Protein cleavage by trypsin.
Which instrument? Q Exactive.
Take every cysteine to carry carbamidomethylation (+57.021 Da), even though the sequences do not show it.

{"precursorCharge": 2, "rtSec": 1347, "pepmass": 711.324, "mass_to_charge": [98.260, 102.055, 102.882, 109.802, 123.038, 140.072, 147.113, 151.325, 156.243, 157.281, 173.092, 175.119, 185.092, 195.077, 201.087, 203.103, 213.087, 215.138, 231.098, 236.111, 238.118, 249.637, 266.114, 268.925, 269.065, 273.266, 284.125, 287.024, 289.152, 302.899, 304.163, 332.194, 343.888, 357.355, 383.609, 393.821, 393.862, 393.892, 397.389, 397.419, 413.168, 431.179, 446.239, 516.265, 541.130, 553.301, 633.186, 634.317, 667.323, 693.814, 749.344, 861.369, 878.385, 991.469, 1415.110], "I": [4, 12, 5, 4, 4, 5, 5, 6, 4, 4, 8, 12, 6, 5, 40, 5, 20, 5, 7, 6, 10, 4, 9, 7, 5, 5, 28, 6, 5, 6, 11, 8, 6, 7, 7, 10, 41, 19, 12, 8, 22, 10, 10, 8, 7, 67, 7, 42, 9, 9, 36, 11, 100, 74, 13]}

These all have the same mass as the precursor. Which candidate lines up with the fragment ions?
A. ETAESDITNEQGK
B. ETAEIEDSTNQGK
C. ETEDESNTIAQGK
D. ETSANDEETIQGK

Select B (ETAEIEDSTNQGK). b and y ions with a match: 5 for A, 9 for B, 3 for C and 3 for D.

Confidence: very high, 99%
Peak labels:
mz,ion
147.113,y1 +K
332.194,y3 +QG
446.239,y4 +N
634.317,y6 +ST
749.344,y7 +D
878.385,y8 +E
991.469,y9 +I
231.098,b2 +ET
431.179,b4 +AE
861.369,y8-17
213.087,b2-18
284.125,b3-18
413.168,b4-18
102.055,a1
203.103,a2
173.092,int. TA
201.087,int. AE